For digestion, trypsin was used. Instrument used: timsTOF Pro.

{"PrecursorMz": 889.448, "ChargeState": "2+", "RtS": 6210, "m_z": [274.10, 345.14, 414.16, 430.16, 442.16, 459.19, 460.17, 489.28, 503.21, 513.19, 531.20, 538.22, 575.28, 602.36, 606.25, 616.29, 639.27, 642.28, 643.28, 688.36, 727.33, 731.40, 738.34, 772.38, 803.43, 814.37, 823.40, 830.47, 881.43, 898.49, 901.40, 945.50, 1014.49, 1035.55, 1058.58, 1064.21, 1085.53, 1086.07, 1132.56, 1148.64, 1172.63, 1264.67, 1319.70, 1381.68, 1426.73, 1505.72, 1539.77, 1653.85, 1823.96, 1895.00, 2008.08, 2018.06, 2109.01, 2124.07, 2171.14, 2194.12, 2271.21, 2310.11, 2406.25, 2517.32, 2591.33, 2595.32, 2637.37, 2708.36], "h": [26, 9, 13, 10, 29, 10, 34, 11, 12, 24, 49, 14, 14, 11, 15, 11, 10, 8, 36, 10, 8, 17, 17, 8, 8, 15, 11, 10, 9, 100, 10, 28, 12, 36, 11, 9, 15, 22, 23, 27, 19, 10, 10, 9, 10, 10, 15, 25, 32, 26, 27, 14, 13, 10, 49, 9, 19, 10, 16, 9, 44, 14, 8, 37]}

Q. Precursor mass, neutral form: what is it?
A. The m/z less the proton mass (1.00728), all multiplied by 2, is 1776.881 Da.

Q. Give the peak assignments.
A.
345.14 b(3)
442.16 b(4)-NH3
459.19 b(4)
489.28 y(5)
602.36 y(6)
606.25 b(5)
731.40 y(7)
823.40 y(15)-NH3++
830.47 y(8)
945.50 y(9)
1058.58 y(10)
1172.63 y(11)
1319.70 y(12)

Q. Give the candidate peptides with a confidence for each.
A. DTQNFNLDVELSVAGR
Reliability: 0.90

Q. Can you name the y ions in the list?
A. y5, y6, y7, y8, y9, y10, y11 and y12.